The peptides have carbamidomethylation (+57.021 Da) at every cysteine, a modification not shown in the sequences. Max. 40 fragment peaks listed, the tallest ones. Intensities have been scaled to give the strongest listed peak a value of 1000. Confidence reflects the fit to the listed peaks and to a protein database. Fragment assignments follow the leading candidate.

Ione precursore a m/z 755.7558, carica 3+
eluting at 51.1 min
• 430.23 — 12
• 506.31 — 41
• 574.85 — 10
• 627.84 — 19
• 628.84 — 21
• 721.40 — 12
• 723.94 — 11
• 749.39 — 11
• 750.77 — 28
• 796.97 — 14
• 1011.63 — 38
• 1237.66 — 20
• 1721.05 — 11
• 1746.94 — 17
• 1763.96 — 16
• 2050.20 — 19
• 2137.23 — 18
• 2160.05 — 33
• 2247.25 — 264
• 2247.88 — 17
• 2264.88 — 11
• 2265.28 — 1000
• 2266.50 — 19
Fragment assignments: {"1011.63": "y9", "506.31": "y9++", "574.85": "y10++", "796.97": "y14++", "1721.05": "y15", "2050.20": "y18", "2137.23": "y19", "430.23": "b4", "627.84": "b11++", "1763.96": "b16", "1237.66": "b11-NH3", "1746.94": "b16-NH3", "2265.28": "prec"}
Call: QSITDKFPTVHPLAIDLIEK, 90%
Formula: C104H169N25O31 | Calculated mass: 2264.2416 Da | Mass error: +1.7 ppm | Intensity explained: 74% | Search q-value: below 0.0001 | Observed mass: 2264.246 Da | Residues the ladder does not order: I3-T4, F7-V10, P12-D16, L17-K20

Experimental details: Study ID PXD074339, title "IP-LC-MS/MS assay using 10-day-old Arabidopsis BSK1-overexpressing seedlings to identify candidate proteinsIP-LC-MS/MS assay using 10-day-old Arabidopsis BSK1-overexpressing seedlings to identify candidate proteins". Material from Arabidopsis thaliana was analysed. Experimental condition: material: seedlings; time: 10 days; extract: anti-GFP immunoprecipitation. The proteins had been digested by trypsin. MS/MS on timsTOF Pro, fragmentation by CID.